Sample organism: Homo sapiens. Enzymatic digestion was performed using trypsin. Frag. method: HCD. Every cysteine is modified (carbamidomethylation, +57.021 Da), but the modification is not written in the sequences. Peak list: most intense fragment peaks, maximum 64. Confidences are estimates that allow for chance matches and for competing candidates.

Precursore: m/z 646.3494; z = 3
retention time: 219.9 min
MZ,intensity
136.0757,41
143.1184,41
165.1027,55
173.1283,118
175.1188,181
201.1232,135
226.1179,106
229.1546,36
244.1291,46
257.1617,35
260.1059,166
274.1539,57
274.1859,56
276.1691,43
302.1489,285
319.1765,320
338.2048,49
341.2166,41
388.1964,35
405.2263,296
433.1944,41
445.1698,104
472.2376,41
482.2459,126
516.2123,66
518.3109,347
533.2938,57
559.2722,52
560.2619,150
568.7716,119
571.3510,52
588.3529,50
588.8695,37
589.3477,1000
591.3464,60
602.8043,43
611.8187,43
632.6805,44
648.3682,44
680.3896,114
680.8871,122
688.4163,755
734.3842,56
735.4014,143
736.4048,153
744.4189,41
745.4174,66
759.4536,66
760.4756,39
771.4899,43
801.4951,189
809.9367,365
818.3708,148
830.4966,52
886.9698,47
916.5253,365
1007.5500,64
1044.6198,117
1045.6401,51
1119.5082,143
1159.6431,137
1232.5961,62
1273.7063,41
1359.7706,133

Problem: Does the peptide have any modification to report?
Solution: Yes, namely carbamylation on the N-terminus.

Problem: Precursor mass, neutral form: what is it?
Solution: Result 1936.026 Da; calc: (m/z − 1.00728) × 3.

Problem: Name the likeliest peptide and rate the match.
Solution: (+43.01)-FKMQSLDKDIVALMVR (98%)

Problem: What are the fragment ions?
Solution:
| m/z | ion |
|---|---|
| 175.1188 | y1 |
| 274.1859 | y2 |
| 405.2263 | y3 |
| 518.3109 | y4 |
| 589.3477 | y5 |
| 688.4163 | y6 |
| 801.4951 | y7 |
| 916.5253 | y8 |
| 1044.6198 | y9 |
| 1159.6431 | y10 |
| 1359.7706 | y12 |
| 680.3896 | y12 2+ |
| 744.4189 | y13 2+ |
| 809.9367 | y14 2+ |
| 319.1765 | b2 |
| 568.7716 | b9 2+ |
| 257.1617 | y2-NH3 |
| 388.1964 | y3-NH3 |
| 735.4014 | y13-H2O 2+ |
| 302.1489 | b2-NH3 |
| 433.1944 | b3-NH3 |
| 560.2619 | b4-H2O |
| 1119.5082 | b9-NH3 |
| 1232.5961 | b10-NH3 |
| 173.1283 | int SL-CO |
| 201.1232 | int SL |
| 244.1291 | int DK |
| 260.1059 | int MQ |
| 472.2376 | int LDKD |
| 680.8871 | y12 2+ iso1 |

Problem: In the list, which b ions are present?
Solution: b2 and b9.

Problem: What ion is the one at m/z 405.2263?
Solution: The ion y3 accounts for m/z 405.2263: the last 3 residues (MVR), charge 1+.